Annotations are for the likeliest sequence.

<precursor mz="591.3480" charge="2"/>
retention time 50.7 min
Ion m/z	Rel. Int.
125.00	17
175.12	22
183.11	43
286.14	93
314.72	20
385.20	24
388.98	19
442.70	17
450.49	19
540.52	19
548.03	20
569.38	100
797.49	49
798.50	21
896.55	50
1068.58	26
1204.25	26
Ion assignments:
- y1 +R, 175.12
- y5, 569.38
- y7 +LD, 797.49
- y8 +V, 896.55
- y9 +D(cam), 1068.58
- b2 +ID(cam), 286.14
- b3 +V, 385.20
Proposed peptide: ID(cam)VLDPALLR (80%) or (cam)-IDVLDPALLR (5%)
Source protein: 26S protease regulatory subunit 6A (rpt-5, O76371); Position in protein: 326-335; Precursor neutral mass: 1180.681 Da

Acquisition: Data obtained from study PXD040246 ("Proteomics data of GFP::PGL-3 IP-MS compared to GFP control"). This one is from Caenorhabditis elegans. Sample details: material: embryos; treatment: heat stress (26 °C); extract: GFP-Trap immunoprecipitation. The peptides come from proteins digested with trypsin. Acquired on Orbitrap Exploris 480 with HCD.